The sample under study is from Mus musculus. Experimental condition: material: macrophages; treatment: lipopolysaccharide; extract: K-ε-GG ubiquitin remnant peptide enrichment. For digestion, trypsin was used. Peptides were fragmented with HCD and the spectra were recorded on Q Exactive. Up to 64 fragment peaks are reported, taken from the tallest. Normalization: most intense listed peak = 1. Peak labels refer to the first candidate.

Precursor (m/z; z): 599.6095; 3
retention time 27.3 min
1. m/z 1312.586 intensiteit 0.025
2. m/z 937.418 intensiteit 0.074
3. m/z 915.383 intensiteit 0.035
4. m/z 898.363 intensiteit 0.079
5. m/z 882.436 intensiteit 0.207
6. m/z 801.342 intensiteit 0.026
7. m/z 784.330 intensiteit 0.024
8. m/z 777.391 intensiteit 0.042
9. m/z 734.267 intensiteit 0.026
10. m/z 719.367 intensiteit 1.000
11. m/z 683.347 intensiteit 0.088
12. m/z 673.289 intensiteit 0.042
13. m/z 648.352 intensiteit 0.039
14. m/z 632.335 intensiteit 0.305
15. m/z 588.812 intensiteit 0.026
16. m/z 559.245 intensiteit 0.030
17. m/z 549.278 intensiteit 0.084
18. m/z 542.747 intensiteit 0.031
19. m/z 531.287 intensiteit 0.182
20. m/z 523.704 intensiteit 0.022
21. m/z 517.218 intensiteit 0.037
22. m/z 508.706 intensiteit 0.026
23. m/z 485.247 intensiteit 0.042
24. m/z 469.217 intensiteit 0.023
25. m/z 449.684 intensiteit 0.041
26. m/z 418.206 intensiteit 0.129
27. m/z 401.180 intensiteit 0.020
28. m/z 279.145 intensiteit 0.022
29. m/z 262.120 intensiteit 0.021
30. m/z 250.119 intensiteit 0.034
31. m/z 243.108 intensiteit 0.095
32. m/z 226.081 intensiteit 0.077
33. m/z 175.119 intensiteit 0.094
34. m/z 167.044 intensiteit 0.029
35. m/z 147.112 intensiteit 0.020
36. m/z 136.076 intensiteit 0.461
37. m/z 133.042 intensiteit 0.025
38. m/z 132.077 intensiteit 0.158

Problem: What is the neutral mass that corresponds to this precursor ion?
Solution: Multiplying (m/z − 1.00728) by 3 gives a neutral mass of 1795.807 Da.

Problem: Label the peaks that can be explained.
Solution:
719.367 → y6+
136.076 → imm Y
632.335 → y5+
882.436 → y7+
531.287 → y4+
418.206 → y3+
243.108 → b2+
175.119 → y1+
898.363 → b7-NH3+
226.081 → b2-NH3+
485.247 → b3+
449.684 → b7-NH3++
915.383 → b7+
559.245 → int K(+114.04)SDN
801.342 → b6+
1312.586 → y11+
784.330 → b6-NH3+
401.180 → b6++

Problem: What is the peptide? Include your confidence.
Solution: NQK(+114.04)SDNNYSTLNER
Conf.: 99%